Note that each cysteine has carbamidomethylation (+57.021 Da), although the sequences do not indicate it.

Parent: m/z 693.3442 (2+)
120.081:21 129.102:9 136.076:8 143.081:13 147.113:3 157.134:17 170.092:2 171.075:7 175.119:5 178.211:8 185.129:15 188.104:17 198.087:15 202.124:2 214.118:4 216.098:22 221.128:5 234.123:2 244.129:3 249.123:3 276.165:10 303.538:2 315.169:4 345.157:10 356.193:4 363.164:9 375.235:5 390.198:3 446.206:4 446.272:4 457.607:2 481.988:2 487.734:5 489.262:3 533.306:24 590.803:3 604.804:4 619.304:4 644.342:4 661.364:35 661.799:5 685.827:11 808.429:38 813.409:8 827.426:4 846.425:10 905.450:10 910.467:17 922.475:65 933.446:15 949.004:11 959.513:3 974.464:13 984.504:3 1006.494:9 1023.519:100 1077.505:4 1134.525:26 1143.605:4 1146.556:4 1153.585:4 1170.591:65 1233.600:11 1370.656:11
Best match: NTFTNFQSAVTR
P(correct): 99%
Other possibilities: none found
Molecular formula: C60H92N18O20
Error: +0.2 ppm
Matched intensity: 62%
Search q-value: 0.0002
Protein: NFX1-type zinc finger-containing protein 1-like (LOC113498514, A0A7E5W1E6)
Location: 1787-1798
Protein's organism: Trichoplusia ni
Observed mass: 1384.674 Da
Peak annotations: [(120.081, "immonium F"), (175.119, "y1"), (188.104, "a2"), (198.087, "b2-H2O"), (216.098, "b2"), (221.128, "TF-CO internal"), (249.123, "TF internal"), (276.165, "y2"), (345.157, "b3-H2O"), (363.164, "b3"), (375.235, "y3"), (446.206, "b4-H2O"), (446.272, "y4"), (533.306, "y5"), (644.342, "y6-NH3"), (661.364, "y6"), (808.429, "y7"), (905.450, "y8-NH3"), (922.475, "y8"), (1006.494, "y9-NH3"), (1023.519, "y9"), (1170.591, "y10")]

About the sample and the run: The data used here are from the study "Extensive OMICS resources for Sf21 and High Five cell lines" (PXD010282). Species in the dataset: Spodoptera frugiperda and Trichoplusia ni. Experimental condition: strain: High Five; material: cells; extract: tryptic peptides, high pH reversed-phase prefractionated; method: MaxQuant Andromeda peak list, HCD FTMS. The proteins were cleaved with trypsin. Fragment m/z values are singly charged equivalents where a charge could be assigned, and as recorded otherwise.